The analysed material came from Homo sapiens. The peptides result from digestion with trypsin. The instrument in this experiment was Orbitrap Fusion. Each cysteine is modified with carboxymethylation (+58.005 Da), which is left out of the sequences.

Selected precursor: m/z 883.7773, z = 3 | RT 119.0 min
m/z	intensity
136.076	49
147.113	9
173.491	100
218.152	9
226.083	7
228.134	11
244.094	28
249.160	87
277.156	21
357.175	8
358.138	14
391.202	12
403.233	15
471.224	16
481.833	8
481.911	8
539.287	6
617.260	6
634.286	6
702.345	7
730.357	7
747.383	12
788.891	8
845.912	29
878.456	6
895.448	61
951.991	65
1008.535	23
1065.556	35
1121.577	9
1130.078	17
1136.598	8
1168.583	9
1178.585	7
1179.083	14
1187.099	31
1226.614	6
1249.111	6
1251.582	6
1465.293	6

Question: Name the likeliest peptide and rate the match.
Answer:
1. YINENLIVNTDELGRDCLINAAK: 99%

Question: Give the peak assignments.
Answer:
mz,ion
249.160,a2
951.991,y17(2+)
895.448,y16(2+)
136.076,immonium Y
1065.556,y19(2+)
1187.099,y21(2+)
845.912,y15(2+)
244.094,internal NE
1008.535,y18(2+)
277.156,b2
1130.078,y20(2+)
471.224,internal INEN
403.233,y4
358.138,internal NEN
1179.083,y21-NH3(2+) M+1
391.202,b3
228.134,internal IN
147.113,y1
218.152,y2
788.891,y14(2+)
1178.585,y21-NH3(2+)
226.083,internal NE-H2O
634.286,b5
617.260,b5-NH3